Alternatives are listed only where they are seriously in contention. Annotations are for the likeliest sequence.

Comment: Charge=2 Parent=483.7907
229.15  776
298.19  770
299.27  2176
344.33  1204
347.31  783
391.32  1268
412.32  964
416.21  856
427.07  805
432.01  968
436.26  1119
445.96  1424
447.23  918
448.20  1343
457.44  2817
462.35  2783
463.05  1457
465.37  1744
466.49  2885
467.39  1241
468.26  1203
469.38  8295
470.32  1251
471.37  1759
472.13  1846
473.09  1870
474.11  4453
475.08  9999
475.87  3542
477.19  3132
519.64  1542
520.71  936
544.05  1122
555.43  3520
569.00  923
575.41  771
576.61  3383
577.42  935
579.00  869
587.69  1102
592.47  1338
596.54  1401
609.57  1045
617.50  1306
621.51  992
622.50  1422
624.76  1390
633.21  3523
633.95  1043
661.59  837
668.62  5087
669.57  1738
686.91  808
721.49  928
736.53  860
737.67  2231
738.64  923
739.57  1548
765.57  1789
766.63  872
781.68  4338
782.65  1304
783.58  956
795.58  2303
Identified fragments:
- 299.27: b3
- 347.31: y3
- 412.32: b4
- 427.07: y8^2
- 465.37: b5-H2O
- 475.08: prec-H2O^2
- 555.43: y5
- 668.62: y6
- 669.57: y6 isotope
- 781.68: y7
- 782.65: y7 isotope
Likeliest peptide: NALLAHISK
Confidence: 95%
Modifications: none | Precursor error: +1.1 ppm | Matched intensity: 27% | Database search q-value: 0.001 | Observed mass: 965.567 Da | Order not fixed by the main ion series: A5-H6, I7-K9

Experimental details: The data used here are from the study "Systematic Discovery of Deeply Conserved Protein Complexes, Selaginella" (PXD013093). Source species: Selaginella moellendorffii. The sample: run type: fraction series; material: green tissue; extract: native protein extract, size exclusion chromatography; fraction: SEC fraction 06. The proteins were cleaved with trypsin. Instrument = Orbitrap Fusion Lumos. MS2 resolution: low (0.5 m/z tolerance).